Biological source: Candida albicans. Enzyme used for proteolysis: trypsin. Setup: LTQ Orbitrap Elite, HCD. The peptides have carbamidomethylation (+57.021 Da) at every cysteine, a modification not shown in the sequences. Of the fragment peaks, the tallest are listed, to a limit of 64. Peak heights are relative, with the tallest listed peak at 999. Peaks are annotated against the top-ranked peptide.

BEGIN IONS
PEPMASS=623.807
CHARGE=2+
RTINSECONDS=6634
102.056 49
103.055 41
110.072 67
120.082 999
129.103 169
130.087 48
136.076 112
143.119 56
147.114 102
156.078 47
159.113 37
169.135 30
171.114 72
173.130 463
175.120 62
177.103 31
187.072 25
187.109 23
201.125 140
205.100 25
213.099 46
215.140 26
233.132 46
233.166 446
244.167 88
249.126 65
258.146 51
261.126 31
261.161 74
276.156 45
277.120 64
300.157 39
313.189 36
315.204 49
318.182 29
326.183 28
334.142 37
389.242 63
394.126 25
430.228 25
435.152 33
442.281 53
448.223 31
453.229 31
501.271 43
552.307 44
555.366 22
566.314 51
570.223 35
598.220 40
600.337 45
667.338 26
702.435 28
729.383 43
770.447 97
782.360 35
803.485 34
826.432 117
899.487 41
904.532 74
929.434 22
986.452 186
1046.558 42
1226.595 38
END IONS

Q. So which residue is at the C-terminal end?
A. K, that is, lysine.

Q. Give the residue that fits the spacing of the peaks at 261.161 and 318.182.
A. Between the peaks lies a gap of 57.021, matching glycine (G), for which the residue mass is 57.021.

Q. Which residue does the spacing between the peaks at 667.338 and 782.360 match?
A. The distance between the peaks is 115.022, which fits the residue mass of aspartate (D), 115.027.

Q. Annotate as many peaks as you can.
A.
- y1+ +K, 147.114
- y2+ +E, 276.156
- y3+ +L, 389.242
- y4+ +Y, 552.307
- y5+ +D, 667.338
- y6+ +D, 782.360
- y7+ +F, 929.434
- y8+ +G, 986.452
- b2+ +FI, 261.161
- b3+ +G, 318.182
- y1-H2O+, 129.103
- y1-NH3+, 130.087
- y2-H2O+, 258.146
- a2+, 233.166
- IG-CO internal, 143.119
- IG internal, 171.114
- GF-CO internal, 177.103
- GF internal, 205.100
- DDY internal, 394.126
- GFDD internal, 435.152
- E immonium, 102.056
- F immonium, 120.082
- Y immonium, 136.076

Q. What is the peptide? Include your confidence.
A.
1. FIGFDDYLEK [0.99]